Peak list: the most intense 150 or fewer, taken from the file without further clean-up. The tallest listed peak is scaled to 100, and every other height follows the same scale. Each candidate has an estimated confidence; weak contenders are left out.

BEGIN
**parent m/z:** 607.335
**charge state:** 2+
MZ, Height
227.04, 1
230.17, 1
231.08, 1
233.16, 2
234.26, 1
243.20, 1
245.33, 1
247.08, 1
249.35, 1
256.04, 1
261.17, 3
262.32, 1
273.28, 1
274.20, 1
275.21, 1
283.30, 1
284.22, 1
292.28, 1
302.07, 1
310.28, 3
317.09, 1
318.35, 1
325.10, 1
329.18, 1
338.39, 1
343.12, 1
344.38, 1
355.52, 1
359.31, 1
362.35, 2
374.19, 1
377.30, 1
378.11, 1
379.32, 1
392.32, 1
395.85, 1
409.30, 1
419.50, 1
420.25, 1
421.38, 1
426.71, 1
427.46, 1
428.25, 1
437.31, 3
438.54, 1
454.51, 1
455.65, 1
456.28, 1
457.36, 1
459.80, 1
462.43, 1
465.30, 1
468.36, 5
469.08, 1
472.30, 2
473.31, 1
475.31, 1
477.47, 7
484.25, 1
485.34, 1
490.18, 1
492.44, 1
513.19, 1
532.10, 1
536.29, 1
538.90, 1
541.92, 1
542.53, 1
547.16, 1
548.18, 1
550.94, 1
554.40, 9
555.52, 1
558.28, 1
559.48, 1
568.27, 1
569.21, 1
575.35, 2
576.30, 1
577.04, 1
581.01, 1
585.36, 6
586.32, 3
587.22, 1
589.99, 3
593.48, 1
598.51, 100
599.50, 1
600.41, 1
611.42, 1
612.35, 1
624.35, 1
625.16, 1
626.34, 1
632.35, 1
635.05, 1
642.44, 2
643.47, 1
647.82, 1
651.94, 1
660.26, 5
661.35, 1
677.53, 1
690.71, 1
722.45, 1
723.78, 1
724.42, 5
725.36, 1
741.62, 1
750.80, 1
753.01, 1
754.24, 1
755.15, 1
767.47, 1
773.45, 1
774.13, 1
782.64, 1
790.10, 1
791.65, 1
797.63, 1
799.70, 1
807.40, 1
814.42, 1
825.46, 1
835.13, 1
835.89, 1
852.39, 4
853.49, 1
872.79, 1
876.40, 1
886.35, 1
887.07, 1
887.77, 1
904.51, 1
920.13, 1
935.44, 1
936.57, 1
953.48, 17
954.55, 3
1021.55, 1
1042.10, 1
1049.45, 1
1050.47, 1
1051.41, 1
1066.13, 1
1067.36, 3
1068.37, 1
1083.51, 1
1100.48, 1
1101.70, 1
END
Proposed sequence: LFTQLGPFYK
P(correct): 0.99
Alternatives: none found
Modifications: none
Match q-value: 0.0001
Peak annotations: a2 at 233.16, b2 at 261.17, y2 at 310.28, y8-18^2+ at 468.36, y8^2+ at 477.47, y4 at 554.40, y4 isotope at 555.52, b5-18 at 585.36, precursor-18^2+ at 598.51, b6-18 at 642.44, b6-18 isotope at 643.47, b6 at 660.26, b6 isotope at 661.35, y6 at 724.42, y6 isotope at 725.36, y7 at 852.39, y7 isotope at 853.49, y8 at 953.48, y8 isotope at 954.55, b9 at 1067.36, b9 isotope at 1068.37

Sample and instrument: Species in the dataset: Bathymodiolus thermophilus and Bathymodiolus azoricus. Proteins were cut into peptides with trypsin. Low-resolution MS/MS; allow 0.5 m/z on fragment masses.